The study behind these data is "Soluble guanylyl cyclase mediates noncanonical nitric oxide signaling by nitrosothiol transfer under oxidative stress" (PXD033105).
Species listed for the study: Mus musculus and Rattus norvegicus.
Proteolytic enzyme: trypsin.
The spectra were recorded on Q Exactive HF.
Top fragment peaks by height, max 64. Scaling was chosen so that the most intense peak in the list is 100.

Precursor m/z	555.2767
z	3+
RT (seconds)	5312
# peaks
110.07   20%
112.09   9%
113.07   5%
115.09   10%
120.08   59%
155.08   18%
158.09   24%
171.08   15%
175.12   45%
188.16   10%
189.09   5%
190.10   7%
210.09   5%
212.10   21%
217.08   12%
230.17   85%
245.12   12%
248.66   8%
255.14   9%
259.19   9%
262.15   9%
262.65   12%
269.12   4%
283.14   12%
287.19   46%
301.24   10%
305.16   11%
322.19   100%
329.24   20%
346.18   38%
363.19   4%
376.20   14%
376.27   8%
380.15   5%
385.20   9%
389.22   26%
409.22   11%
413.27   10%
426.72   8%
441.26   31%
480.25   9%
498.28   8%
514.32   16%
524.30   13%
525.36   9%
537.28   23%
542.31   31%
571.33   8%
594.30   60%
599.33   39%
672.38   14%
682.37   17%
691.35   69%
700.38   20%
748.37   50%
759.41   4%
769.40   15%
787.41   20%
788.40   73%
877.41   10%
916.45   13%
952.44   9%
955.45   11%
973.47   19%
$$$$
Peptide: [TMT6plex]-GPGTGTSEGPGGAFSR - 99%
Monoisotopic mass: 1662.8165 Da
Share of listed intensity explained: 70%
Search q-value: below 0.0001
Precursor neutral mass: 1662.808 Da
Order not shown by the fragments: P2-G3
Ions assigned: R-NH3 immonium 112.09; F immonium 120.08; int(PG) 155.08; y1-NH3 158.09; int(TS-H2O) 171.08; y1 175.12; int(TS) 189.09; int(GPG) 212.10; int(SE) 217.08; whole tag 230.17; y2-NH3 245.12; a1 259.19; y2 262.15; int(GPGG) 269.12; int(PGGA) 283.14; b1 287.19; y7++ 346.18; y3 409.22; a3 413.27; b3 441.26; y4 480.25; a4 514.32; b4-H2O 524.30; y5 537.28; b4 542.31; a5 571.33; y6 594.30; b5 599.33; a6 672.38; b6-H2O 682.37; y7 691.35; b6 700.38; y8 748.37; a7 759.41; b7-H2O 769.40; b7 787.41; y9 877.41; b8 916.45; b9-H2O 955.45; b9 973.47